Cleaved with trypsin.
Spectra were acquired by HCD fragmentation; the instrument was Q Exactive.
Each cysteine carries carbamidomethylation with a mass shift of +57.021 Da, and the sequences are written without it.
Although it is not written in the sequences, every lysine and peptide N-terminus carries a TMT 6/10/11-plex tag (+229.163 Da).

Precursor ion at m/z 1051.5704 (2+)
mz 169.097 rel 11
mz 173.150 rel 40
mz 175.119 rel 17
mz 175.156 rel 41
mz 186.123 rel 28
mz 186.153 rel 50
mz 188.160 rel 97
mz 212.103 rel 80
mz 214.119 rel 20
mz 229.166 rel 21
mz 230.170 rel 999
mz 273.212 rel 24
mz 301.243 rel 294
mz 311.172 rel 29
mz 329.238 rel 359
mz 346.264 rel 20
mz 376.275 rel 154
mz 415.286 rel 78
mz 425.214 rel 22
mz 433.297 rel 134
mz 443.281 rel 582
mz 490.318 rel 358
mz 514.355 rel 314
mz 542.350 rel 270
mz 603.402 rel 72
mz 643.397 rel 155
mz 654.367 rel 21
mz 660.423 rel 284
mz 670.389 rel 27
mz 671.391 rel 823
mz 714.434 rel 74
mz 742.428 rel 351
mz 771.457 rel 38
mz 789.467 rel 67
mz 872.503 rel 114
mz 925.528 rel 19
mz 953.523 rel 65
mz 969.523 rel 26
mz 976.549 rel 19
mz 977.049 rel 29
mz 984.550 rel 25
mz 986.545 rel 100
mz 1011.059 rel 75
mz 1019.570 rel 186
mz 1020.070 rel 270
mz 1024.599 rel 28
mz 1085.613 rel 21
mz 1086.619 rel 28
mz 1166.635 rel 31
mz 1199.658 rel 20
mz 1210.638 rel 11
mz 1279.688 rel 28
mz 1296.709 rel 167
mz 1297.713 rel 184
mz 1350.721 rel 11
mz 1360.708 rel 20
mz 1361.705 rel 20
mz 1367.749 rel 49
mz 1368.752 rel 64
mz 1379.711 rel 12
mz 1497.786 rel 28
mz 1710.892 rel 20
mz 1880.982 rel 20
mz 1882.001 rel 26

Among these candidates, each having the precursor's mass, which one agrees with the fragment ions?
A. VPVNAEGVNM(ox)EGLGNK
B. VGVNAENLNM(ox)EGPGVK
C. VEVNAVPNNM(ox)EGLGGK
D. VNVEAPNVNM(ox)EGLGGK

D, VNVEAPNVNM(ox)EGLGGK.

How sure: 99%
Fragment annotation:
169.097	internal AP
186.123	internal NV-CO
212.103	internal PN
214.119	internal NV
230.170	cleaved tag
301.243	a1
311.172	internal PNV
329.238	b1
376.275	y1
415.286	a2
425.214	internal PNVN
433.297	y2
443.281	b2
490.318	y3
514.355	a3
542.350	b3
603.402	y4
643.397	y5-NH3
654.367	b4-NH3
660.423	y5
671.391	b4
714.434	a5
742.428	b5
771.457	y6-H2O
789.467	y6
872.503	y7-CH4SO
925.528	a7
953.523	b7
986.545	y8-CH4SO
1019.570	precursor-CH4SO++
1020.070	precursor-CH4SO++ 13C
1085.613	y9-CH4SO
1086.619	y9-CH4SO 13C
1166.635	b9
1199.658	y10-CH4SO
1296.709	y11-CH4SO
1297.713	y11-CH4SO 13C
1360.708	y11
1361.705	y11 13C
1367.749	y12-CH4SO
1368.752	y12-CH4SO 13C